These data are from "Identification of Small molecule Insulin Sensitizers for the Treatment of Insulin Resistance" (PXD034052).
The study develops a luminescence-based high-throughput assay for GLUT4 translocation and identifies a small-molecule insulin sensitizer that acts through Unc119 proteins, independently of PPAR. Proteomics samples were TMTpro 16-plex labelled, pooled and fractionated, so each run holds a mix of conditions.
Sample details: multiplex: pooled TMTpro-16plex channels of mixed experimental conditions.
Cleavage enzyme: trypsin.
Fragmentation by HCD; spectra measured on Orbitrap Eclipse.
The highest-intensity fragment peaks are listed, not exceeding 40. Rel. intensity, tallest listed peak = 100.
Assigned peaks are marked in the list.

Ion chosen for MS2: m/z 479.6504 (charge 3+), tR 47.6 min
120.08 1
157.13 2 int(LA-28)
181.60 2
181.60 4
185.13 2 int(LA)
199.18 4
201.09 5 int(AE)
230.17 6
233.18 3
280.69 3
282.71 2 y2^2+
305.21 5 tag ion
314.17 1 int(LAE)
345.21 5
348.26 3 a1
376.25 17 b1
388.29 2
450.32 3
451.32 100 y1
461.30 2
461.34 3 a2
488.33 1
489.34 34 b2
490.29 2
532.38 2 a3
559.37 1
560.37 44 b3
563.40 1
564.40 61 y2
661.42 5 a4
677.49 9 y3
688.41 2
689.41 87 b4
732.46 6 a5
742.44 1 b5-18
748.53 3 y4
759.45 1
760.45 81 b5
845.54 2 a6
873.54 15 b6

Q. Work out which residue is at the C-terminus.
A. Lysine, written K.

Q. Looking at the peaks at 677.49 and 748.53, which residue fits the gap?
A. They sit 71.04 apart, and that matches alanine (A) (residue mass 71.04).

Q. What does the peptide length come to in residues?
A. The peptide has 8 residues.

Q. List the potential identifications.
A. [+304.2071]-ALAEALIK[+304.2071]
ID confidence: 90%
Next best: [+304.2071]-ALAEAILK[+304.2071] (prob. 5%)
The sequence fits with Ile and with Leu.

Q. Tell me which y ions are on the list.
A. y1, y2, y3 and y4.